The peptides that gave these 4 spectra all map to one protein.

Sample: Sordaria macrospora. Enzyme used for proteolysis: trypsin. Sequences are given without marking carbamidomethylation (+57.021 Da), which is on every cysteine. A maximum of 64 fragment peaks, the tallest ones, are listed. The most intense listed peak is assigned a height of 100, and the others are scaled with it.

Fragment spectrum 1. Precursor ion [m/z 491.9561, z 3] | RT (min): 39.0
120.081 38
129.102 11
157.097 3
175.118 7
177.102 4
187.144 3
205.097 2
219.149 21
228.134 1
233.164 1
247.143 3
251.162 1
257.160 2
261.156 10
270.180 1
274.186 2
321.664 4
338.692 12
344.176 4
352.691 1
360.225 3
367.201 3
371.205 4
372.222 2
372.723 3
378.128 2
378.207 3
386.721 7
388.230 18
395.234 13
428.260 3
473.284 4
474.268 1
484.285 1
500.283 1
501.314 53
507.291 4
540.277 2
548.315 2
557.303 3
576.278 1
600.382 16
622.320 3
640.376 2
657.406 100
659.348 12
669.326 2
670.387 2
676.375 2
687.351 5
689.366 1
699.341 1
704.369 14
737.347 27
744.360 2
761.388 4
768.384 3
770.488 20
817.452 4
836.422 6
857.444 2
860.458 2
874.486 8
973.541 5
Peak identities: y1 +R 175.12 | y2 +V 274.19 | y3 +N 388.23 | y4 +I 501.31 | y4²⁺ 251.16 | y5 +V 600.38 | y6 +G 657.41 | y7 +L 770.49 | b2²⁺ +KK 129.10 | b3 +D 372.22 | b4 +Q 500.28 | b5 +G 557.30 | b6 +F 704.37 | b6²⁺ 352.69 | b7 +L 817.45 | b8 +G 874.49 | b9 +V 973.54 | y2-NH3 257.16 | y3-NH3 371.21 | y4-NH3 484.29 | y6-NH3 640.38 | b5-NH3 540.28 | b6-NH3 687.35 | b6-NH3²⁺ 344.18 | b8-NH3 857.44 | a6 676.38 | internal GV 157.10 | internal GF-CO 177.10 | internal GF 205.10 | internal IN 228.13 | internal LGV 270.18 | F immonium 120.08
Peptide matches:
1. KKDQGFLGVINVR	0.99
Another precursor seems to contribute: FVDDFVGGK (2+, m/z 492.24): b2 247.14 | y3 261.16 | y4 360.23 | y5 507.29 | y6 622.32 | y7 737.35

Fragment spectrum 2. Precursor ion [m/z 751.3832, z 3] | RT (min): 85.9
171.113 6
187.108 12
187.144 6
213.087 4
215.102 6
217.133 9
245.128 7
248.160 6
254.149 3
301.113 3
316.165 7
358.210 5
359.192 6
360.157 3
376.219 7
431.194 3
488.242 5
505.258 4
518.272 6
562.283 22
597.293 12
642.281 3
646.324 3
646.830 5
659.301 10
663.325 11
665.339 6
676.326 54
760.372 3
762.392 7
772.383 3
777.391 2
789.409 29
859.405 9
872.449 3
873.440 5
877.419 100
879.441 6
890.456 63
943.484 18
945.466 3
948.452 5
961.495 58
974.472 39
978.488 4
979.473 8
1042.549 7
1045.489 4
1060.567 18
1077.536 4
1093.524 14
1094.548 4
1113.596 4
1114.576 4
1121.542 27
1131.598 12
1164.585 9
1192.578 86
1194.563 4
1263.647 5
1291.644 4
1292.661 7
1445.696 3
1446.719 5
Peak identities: y2 +TK 248.16 | y3 +Q 376.22 | y4 +E 505.26 | y5 +G 562.28 | y6 +N 676.33 | y7 +I 789.41 | y8 +T 890.46 | y9 +A 961.50 | y10 +V 1060.57 | y11 +A 1131.60 | b2 +DV 215.10 | b4 +FR 518.27 | b5 +F 665.34 | b6 +P 762.39 | b7 +D 877.42 | b8 +P 974.47 | b9 +F 1121.54 | b10 +A 1192.58 | b11 +V 1291.64 | b11²⁺ 646.32 | y3-H2O 358.21 | y3-NH3 359.19 | y6-NH3 659.30 | y7-NH3 772.38 | y8-H2O 872.45 | y9-H2O 943.48 | y10-H2O 1042.55 | y11-H2O 1113.60 | y11-NH3 1114.58 | b7-H2O 859.41 | a2 187.11 | a10 1164.59 | a11 1263.65 | internal AV 171.11 | internal PD 213.09 | internal FP-CO 217.13 | internal FP 245.13 | internal NGE 301.11 | internal PFA 316.17 | internal FPD 360.16 | internal DPFA 431.19
Peptide matches:
1. DVFRFPDPFAVATINGEQTK	0.99

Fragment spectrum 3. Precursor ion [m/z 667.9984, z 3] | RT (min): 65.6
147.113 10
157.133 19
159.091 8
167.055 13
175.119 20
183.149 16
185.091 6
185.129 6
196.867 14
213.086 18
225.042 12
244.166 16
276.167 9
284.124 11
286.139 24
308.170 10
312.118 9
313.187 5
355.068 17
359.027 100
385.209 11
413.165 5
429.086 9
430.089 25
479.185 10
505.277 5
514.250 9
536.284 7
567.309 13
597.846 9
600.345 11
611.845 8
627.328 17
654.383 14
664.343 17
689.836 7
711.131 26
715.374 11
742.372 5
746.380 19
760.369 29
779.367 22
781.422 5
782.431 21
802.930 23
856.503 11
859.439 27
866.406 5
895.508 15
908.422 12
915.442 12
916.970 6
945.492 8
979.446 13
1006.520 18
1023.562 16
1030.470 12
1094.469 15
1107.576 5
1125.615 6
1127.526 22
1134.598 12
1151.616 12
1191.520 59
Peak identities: y1 +R 175.12 | y2 +T 276.17 | y4 +M[Oxidation]L 536.28 | y5 +Q 664.34 | y6 +D 779.37 | y7 +E 908.42 | y8 +A 979.45 | y9 +D 1094.47 | y10 +P 1191.52 | b3 +IGD 286.14 | b4 +V 385.21 | b6 +IE 627.33 | y5-CH4SO 600.35 | y6-CH4SO 715.37 | y9-CH4SO 1030.47 | y10-CH4SO 1127.53 | internal APD 284.12 | internal PDAE 413.17
Peptide matches:
1. IGDVIELAPDAEDQM[Oxidation]LTR	0.99

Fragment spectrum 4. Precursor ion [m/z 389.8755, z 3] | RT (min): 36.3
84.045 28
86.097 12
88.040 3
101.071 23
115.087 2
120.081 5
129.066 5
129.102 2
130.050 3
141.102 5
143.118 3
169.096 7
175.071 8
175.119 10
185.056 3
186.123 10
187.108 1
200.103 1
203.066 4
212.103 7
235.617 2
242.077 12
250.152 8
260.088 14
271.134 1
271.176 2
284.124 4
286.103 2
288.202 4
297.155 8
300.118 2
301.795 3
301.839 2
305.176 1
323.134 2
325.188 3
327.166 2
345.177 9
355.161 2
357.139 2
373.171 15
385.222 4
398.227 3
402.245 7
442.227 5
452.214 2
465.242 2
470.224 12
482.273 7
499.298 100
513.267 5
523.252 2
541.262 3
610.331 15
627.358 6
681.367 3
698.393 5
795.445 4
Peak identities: y1 +R 175.12 | y2 +L 288.20 | y3 +N 402.25 | y4 +P 499.30 | y4²⁺ 250.15 | y5 +Q 627.36 | y6 +A 698.39 | y7 +P 795.45 | y7²⁺ 398.23 | b2 +DS 203.07 | b3 +G 260.09 | b4 +L 373.17 | b5 +P 470.22 | b6 +A 541.26 | y2-NH3 271.18 | y3-NH3 385.22 | y4-NH3 482.27 | y5-NH3 610.33 | y6-NH3 681.37 | b2-H2O 185.06 | b3-H2O 242.08 | b4-H2O 355.16 | b5-H2O 452.21 | b6-H2O 523.25 | a1 88.04 | a2 175.07 | a4 345.18 | a5 442.23 | a6 513.27 | internal PA-CO 141.10 | internal PA 169.10 | internal AQ 200.10 | internal PN 212.10 | internal PAQ 297.16 | internal PNL 325.19 | Q-NH3 immonium 84.05 | L/I immonium 86.10 | Q immonium 101.07
Peptide matches:
1. DSGLPAQPNLR	0.99

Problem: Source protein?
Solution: E3 ubiquitin-protein ligase (SMACR_06117, A0A8S8ZZX6).

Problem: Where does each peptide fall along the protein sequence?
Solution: DSGLPAQPNLR (6-16), DVFRFPDPFAVATINGEQTK (29-48), KKDQGFLGVINVR (87-99), IGDVIELAPDAEDQMLTR (100-117).

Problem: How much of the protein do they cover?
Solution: 8%, that is 62 of 819 residues.